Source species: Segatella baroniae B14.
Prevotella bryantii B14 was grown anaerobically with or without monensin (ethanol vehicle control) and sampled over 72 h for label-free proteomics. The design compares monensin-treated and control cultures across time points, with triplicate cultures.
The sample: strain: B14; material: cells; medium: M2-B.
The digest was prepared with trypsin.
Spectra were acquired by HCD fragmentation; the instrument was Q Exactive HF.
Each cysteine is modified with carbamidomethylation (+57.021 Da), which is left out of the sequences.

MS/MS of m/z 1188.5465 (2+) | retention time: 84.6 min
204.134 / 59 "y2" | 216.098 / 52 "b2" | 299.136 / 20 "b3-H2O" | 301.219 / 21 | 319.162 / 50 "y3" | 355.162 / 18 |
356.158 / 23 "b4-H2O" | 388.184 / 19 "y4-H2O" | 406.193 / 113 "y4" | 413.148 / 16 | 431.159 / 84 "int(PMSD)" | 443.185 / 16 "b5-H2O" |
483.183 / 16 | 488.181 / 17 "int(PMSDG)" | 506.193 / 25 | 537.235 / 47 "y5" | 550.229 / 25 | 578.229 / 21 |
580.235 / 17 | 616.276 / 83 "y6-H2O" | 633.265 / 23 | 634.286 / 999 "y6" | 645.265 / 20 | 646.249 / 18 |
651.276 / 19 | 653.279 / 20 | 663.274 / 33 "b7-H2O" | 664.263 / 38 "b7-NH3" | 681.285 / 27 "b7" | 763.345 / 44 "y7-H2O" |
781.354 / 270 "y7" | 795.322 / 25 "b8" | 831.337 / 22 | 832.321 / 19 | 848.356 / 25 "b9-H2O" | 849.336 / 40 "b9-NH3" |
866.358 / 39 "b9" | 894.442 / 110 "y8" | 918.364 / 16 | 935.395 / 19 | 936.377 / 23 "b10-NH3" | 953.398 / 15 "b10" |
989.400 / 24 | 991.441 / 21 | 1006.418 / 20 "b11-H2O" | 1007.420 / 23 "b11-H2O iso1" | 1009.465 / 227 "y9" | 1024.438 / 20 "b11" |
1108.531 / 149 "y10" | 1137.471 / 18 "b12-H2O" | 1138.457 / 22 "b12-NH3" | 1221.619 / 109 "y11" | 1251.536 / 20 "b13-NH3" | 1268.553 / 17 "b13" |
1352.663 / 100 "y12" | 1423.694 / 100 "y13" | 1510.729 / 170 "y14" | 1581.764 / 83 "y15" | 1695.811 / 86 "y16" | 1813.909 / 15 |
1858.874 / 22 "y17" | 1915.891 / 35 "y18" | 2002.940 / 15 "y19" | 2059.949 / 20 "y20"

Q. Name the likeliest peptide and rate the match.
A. NTTGSGYNASAMLVDLFPMSDGK
ID confidence: 0.99
Lower-ranked matches: none

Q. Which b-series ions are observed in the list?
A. b2, b7, b8, b9, b10, b11 and b13.